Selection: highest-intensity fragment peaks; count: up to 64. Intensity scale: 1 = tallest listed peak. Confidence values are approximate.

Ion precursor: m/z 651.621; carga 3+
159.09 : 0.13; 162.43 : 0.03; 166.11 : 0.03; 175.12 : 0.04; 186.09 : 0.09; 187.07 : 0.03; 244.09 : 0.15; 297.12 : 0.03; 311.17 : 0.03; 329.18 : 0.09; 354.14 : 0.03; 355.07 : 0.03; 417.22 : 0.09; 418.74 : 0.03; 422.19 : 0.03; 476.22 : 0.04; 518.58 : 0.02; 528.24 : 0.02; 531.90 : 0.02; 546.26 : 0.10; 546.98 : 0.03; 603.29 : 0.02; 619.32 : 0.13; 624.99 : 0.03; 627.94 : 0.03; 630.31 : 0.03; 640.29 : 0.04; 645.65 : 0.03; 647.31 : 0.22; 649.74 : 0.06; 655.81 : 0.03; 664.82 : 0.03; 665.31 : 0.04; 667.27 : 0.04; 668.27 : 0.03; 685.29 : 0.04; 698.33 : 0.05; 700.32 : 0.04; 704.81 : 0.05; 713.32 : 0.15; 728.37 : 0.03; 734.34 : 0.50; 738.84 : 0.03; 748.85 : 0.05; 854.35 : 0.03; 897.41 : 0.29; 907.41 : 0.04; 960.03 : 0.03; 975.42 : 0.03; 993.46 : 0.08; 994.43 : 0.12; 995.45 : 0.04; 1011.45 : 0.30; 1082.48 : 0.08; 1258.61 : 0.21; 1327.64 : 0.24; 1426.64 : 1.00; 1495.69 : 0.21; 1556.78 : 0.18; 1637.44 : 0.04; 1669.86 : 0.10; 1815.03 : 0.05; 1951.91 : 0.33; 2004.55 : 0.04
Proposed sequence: QANEQNWANYSTEQNR
Conf.: near certain
Formula: C80H117N27O31 | Calculated monoisotopic mass: 1951.8409 Da | Intensity explained: 31% | Bonds covered: 9 of 15 | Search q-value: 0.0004 | Measured neutral mass: 1951.841 Da | Residues the ladder does not order: Q1-N6, Q14-N15
Peak labels:
| m/z | ion |
|---|---|
| 734.34 | y6 |
| 1011.45 | y8 |
| 897.41 | y7 |
| 647.31 | y5 |
| 159.09 | immonium W |
| 546.26 | y4 |
| 417.22 | y3 |
| 1082.48 | y9 |
| 175.12 | y1 |
| 685.29 | b6 |
| 667.27 | b6-H2O |
| 668.27 | b6-NH3 |
| 297.12 | b3-NH3 |
| 854.35 | b7-NH3 |

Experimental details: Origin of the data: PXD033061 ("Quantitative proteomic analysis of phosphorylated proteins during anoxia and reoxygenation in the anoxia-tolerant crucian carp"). The biological material was derived from Carassius carassius. The sample: material: brain; extract: phosphopeptides (TiO2 enrichment). The digestion used trypsin. Tandem mass spectra were obtained on Q Exactive.